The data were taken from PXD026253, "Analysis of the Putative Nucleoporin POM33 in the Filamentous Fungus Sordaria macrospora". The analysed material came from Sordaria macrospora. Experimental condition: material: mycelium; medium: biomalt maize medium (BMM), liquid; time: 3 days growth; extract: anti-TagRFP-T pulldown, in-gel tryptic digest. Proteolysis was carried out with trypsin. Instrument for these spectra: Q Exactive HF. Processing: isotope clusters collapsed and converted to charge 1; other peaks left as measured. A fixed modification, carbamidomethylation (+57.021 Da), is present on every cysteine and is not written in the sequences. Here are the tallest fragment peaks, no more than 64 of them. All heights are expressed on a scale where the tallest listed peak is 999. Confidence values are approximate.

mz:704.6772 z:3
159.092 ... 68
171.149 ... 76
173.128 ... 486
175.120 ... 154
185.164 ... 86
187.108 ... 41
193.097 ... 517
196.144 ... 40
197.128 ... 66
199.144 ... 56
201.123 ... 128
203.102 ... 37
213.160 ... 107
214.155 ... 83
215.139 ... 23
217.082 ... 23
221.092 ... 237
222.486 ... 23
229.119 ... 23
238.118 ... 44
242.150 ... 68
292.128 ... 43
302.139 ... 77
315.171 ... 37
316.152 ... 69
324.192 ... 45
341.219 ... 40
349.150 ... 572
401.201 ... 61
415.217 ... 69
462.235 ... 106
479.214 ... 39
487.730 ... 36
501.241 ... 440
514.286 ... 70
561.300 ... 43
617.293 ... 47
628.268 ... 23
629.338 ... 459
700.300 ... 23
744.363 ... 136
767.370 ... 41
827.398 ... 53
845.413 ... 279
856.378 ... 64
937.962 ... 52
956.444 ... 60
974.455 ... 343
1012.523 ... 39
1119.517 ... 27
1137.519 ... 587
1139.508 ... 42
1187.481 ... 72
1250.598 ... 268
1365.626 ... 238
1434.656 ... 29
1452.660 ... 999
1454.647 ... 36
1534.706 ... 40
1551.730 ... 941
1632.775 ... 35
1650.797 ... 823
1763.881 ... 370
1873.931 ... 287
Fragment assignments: 175.120 y1, 501.241 y4, 629.338 y5, 315.171 y5++, 744.363 y6, 845.413 y7, 974.455 y8, 487.730 y8++, 1137.519 y9, 1250.598 y10, 1365.626 y11, 1452.660 y12, 1551.730 y13, 1650.797 y14, 1763.881 y15, 221.092 b2, 349.150 b3, 462.235 b4, 561.300 b5, 827.398 y7-H2O, 956.444 y8-H2O, 479.214 y8-NH3++, 617.293 y10-NH3++, 1434.656 y12-H2O, 1534.706 y13-NH3, 1632.775 y14-H2O, 1873.931 y16-H2O, 937.962 y16-NH3++, 193.097 a2, 171.149 VV-CO internal, 185.164 IV-CO internal, 187.108 VS internal, 199.144 VV internal, 201.123 DL-CO internal, 213.160 IV internal, 214.155 QI-CO internal, 217.082 TD internal, 229.119 DL internal, 242.150 QI internal, 292.128 YQ internal, 316.152 SDL internal, 341.219 QIV internal, 401.201 VVSD internal, 415.217 VSDL internal
Rank 1: GYQIVVSDLYETDKPNDR
Match confidence: 99%
Also possible: none
Mods: none | Precursor error: -3.5 ppm | Intensity explained: 87% | Bond coverage: 14 of 17 | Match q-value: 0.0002 | Source protein: ER membrane protein complex subunit 1 (SMACR_01299, A0A8S8ZUR7) | Residues: 764-781 | Species: Sordaria macrospora | Measured neutral mass: 2111.010 Da